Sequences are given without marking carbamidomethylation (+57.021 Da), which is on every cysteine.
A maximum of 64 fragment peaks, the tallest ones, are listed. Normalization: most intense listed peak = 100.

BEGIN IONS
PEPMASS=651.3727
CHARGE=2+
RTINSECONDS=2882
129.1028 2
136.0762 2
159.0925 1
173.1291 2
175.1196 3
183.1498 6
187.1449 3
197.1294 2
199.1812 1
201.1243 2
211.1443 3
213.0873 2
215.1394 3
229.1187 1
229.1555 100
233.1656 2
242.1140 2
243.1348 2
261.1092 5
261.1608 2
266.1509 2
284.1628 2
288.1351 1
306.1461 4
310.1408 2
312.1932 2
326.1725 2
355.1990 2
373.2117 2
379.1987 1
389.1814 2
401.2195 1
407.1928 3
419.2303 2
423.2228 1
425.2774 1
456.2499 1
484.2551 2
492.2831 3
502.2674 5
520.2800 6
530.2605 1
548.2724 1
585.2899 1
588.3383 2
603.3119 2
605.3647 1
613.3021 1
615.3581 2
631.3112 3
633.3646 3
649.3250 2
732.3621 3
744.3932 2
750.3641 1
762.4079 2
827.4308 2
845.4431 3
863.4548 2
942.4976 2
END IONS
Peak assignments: 229.16 y2+, 215.14 b2+, 373.21 b4+, 520.28 b5+, 633.36 b6+, 762.41 b7+, 863.45 b8+, 211.14 y2-H2O+, 197.13 b2-H2O+, 284.16 b3-H2O+, 355.20 b4-H2O+, 502.27 b5-H2O+, 615.36 b6-H2O+, 744.39 b7-H2O+, 845.44 b8-H2O+, 942.50 b9-H2O+, 187.14 a2+, 492.28 a5+, 233.17 internal FI-CO, 243.13 internal IE, 261.16 internal FI, 288.14 internal SAF-H2O, 306.15 internal SAF, 312.19 internal TPI, 407.19 internal TSAF, 419.23 internal SAFI
Proposed sequence: LTSAFIETPIPL - 99%
Modifications: none
Calculated monoisotopic mass: 1300.7279 Da
Share of listed intensity explained: 71%
From protein: Filensin (BFSP1, Q12934)
Protein positions: 320-331
Protein's organism: Homo sapiens
Precursor neutral mass: 1300.731 Da
Specificity: one end was not made by the enzyme
Residues whose order the peaks leave open: L1-T2, S3-A4, P9-I10, P11-L12

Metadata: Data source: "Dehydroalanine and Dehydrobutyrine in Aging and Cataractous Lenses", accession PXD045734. In terms of species, the sample is from Homo sapiens. Sample details: material: lens fiber cells; extract: urea-insoluble fraction. Protein cleavage by trypsin. Fragmentation: HCD; instrument: Q Exactive.